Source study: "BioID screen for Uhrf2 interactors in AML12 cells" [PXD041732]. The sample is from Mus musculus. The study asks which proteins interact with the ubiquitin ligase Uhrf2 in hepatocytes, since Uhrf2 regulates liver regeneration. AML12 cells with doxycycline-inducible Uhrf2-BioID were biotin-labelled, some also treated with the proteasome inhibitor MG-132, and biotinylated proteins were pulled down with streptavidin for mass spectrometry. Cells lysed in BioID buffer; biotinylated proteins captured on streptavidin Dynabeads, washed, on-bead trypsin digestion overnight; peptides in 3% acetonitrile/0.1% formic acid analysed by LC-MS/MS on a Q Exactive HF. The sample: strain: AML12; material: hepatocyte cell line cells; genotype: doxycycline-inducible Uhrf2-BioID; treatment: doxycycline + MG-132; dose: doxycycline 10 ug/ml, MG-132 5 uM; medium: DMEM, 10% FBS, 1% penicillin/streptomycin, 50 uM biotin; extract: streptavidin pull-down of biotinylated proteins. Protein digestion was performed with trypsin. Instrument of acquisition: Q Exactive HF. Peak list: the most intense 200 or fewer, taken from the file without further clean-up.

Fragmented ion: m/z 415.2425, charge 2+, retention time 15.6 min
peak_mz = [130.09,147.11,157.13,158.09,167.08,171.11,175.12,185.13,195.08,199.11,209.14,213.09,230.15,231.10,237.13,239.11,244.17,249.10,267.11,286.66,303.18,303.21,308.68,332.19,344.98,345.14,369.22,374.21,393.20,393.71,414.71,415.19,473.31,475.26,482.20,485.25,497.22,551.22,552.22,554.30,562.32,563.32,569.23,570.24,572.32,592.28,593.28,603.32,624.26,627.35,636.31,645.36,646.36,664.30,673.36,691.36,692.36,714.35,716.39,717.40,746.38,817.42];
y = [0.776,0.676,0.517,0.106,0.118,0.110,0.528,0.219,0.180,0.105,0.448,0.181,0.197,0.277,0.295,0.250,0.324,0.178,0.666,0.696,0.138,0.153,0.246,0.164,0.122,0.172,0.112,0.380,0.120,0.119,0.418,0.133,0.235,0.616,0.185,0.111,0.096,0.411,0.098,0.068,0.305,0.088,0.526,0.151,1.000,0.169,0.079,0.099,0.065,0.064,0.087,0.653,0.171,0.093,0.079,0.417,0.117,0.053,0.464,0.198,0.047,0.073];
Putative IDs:
* LAGDTKPK [98%]
Modifications: none | Elemental formula: C36H64N10O12 | Monoisotopic mass: 828.4705 Da | Share of listed intensity explained: 28% | Cleavages seen: 5 of 7 | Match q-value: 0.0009 | Taxon: Mus musculus
What each peak is: 130.09 -> y1-NH3, 147.11 -> y1, 157.13 -> a2, 185.13 -> b2, 244.17 -> y2, 345.14 -> int. AGDT, 473.31 -> y4, 627.35 -> y6-H2O, 645.36 -> y6, 646.36 -> y6 13C, 716.39 -> y7, 717.40 -> y7 13C
Looks chimeric with: HESGASIK, 2+, precursor 414.71. Ions: 267.11 -> b2, 482.20 -> b5, 562.32 -> y6, 569.23 -> b6, 691.36 -> y7